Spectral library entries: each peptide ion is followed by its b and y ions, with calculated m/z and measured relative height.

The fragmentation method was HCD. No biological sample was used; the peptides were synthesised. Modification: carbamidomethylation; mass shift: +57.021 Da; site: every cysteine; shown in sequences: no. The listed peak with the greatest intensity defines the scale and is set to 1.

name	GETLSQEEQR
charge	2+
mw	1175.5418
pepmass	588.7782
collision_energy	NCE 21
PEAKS
175.119/0.070 [y1]
187.071/0.120 [b2]
288.119/0.350 [b3]
303.178/0.080 [y2]
388.680/0.030 [y6 2+]
401.203/0.190 [b4]
432.220/0.140 [y3]
445.222/0.100 [y7 2+]
488.235/0.120 [b5]
495.746/0.530 [y8 2+]
561.263/0.230 [y4]
616.294/0.050 [b6]
689.321/0.310 [y5]
745.336/0.060 [b7]
776.353/1.000 [y6]
874.379/0.040 [b8]
889.437/0.210 [y7]
990.485/0.140 [y8]
1002.437/0.030 [b9]

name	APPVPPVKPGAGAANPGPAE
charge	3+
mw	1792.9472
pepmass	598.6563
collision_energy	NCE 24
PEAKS
148.060/0.480 [y1]
169.097/0.380 [b2]
219.098/0.040 [y2]
266.150/0.150 [b3]
316.150/0.690 [y3]
365.218/0.520 [b4]
373.172/0.070 [y4]
462.271/0.030 [b5]
470.225/1.000 [y5]
570.332/0.070 [b13 2+]
605.851/0.080 [b14 2+]
658.392/0.060 [b7]
662.872/0.590 [b15 2+]
715.375/0.360 [y16 2+]
739.909/0.720 [b17 2+]
788.436/0.070 [b18 2+]
813.436/0.120 [y18 2+]
823.954/0.150 [b19 2+]
854.400/0.080 [y10]
1210.694/0.030 [b14]

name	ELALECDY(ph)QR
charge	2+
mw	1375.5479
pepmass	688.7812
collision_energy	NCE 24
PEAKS
175.119/0.330 [y1]
243.134/0.390 [b2]
303.178/0.060 [y2]
314.171/0.570 [b3]
427.255/0.140 [b4]
475.657/0.210 [y6 2+]
532.199/0.490 [y7 2+]
546.207/0.050 [y3]
556.298/0.070 [b5]
567.718/0.520 [y8 2+]
624.260/0.080 [y9 2+]
661.234/0.350 [y4]
821.265/1.000 [y5]
950.307/1.000 [y6]
1063.391/0.500 [y7]
1134.429/0.500 [y8]

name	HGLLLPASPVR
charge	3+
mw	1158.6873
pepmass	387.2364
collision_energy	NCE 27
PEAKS
175.119/0.160 [y1]
186.124/0.070 [y3 2+]
195.088/0.140 [b2]
229.640/0.030 [y4 2+]
274.187/0.040 [y2]
308.172/0.420 [b3]
313.685/0.520 [y6 2+]
316.200/0.030 [b6 2+]
371.240/0.280 [y3]
421.256/1.000 [b4]
458.272/0.580 [y4]
529.309/0.570 [y5]
534.340/0.710 [b5]
626.362/0.740 [y6]
702.430/0.040 [b7]

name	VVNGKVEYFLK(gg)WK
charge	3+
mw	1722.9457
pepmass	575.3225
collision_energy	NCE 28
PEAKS
147.113/0.220 [y1]
199.144/0.300 [b2]
333.192/0.230 [y2]
344.711/0.050 [y4 2+]
363.711/0.020 [b7 2+]
418.245/0.050 [y5 2+]
445.243/0.020 [b8 2+]
498.303/0.060 [b5]
499.777/0.100 [y6 2+]
518.777/0.020 [b9 2+]
564.298/0.030 [y7 2+]
575.330/0.800 [y3]
597.372/0.050 [b6]
688.414/0.410 [y4]
696.388/0.020 [b11 2+]
706.390/0.100 [y10 2+]
726.414/0.100 [b7]
763.412/1.000 [y11 2+]
812.946/0.270 [y12 2+]
835.482/0.250 [y5]
889.478/0.120 [b8]
998.546/0.430 [y6]
1036.546/0.070 [b9]
1127.588/0.160 [y7]
1149.630/0.020 [b10]
1226.657/0.150 [y8]

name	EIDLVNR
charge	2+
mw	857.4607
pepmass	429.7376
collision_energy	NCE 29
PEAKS
175.119/0.210 [y1]
243.134/0.080 [b2]
289.162/0.360 [y2]
358.161/0.020 [b3]
388.230/0.720 [y3]
501.314/0.320 [y4]
616.341/1.000 [y5]
729.425/0.020 [y6]

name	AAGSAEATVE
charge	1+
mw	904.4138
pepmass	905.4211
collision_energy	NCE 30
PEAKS
143.081/0.079 [b2]
148.060/0.053 [y1]
200.103/0.118 [b3]
247.129/0.211 [y2]
287.135/0.408 [b4]
348.177/0.092 [y3]
358.172/0.421 [b5]
419.214/0.092 [y4]
487.215/1.000 [b6]
548.256/0.066 [y5]
558.252/0.566 [b7]
659.299/0.395 [b8]
758.368/0.118 [b9]

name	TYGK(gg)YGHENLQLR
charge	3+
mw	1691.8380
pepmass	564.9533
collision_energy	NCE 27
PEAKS
175.119/0.020 [y1]
265.118/0.080 [b2]
288.203/0.010 [y2]
416.262/0.010 [y3]
455.249/0.020 [y7 2+]
483.759/0.030 [y8 2+]
565.291/0.580 [y9 2+]
643.389/0.030 [y5]
686.360/0.090 [y10 2+]
714.871/1.000 [y11 2+]
772.431/0.040 [y6]
796.402/0.100 [y12 2+]
966.512/0.030 [y8]
1129.575/0.030 [y9]

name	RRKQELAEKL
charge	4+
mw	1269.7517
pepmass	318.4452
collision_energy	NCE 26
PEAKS
132.102/0.090 [y1]
190.459/0.020 [b4 3+]
221.156/0.070 [b3 2+]
230.642/0.060 [y4 2+]
233.473/0.090 [b5 3+]
260.197/0.610 [y2]
271.168/0.080 [b6 3+]
285.185/0.240 [b4 2+]
313.210/0.030 [b2]
349.706/1.000 [b5 2+]
372.224/0.080 [y9 3+]
380.560/0.080 [b9 3+]
389.239/0.280 [y3]
406.248/0.280 [b6 2+]
441.767/0.270 [b7 2+]
460.277/0.620 [y4]
506.288/0.420 [b8 2+]
573.361/0.050 [y5]